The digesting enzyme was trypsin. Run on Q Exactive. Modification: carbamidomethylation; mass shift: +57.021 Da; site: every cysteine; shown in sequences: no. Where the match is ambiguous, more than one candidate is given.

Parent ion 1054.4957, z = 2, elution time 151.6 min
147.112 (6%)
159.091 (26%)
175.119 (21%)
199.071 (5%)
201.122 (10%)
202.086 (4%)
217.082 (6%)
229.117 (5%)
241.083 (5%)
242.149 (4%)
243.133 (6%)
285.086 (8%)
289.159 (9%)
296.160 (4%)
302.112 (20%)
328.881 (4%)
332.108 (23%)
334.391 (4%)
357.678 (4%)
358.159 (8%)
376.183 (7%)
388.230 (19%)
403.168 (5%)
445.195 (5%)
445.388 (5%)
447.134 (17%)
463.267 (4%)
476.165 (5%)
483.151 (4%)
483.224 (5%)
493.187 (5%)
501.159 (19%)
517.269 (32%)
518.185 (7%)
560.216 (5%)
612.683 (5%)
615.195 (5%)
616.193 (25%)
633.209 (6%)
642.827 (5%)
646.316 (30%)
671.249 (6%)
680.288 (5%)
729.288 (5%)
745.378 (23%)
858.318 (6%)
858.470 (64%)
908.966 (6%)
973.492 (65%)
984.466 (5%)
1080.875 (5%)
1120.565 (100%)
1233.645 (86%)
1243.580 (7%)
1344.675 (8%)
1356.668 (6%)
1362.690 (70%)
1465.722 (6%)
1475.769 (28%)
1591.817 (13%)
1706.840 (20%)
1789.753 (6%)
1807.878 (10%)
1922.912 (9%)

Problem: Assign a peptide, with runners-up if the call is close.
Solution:
  WDTDDLELFDLVEEVNR (confident, 99%)

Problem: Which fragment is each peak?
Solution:
y9	1120.565
y10	1233.645
y11	1362.690
y8	973.492
y7	858.470
y4	517.269
y5	646.316
y12	1475.769
imm(W)	159.091
y6	745.378
int DTD	332.108
y1	175.119
b2	302.112
y3	388.230
int DTDD	447.134
int DL-CO	201.122
y2	289.159
int DLE	358.159
y11-H2O	1344.675
int LFD	376.183
b4	518.185
int LE	243.133
b5	633.209
int DT	217.082
b5-H2O	615.195
int DL	229.117
b3	403.168
int TDDL	445.195
int DT-H2O	199.071

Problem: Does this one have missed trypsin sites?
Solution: Zero missed sites.

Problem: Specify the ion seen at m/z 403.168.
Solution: The annotation at m/z 403.168 is b3, which stands for the first 3 residues (WDT), charge 1+.

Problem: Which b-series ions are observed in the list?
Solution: b2, b3, b4 and b5.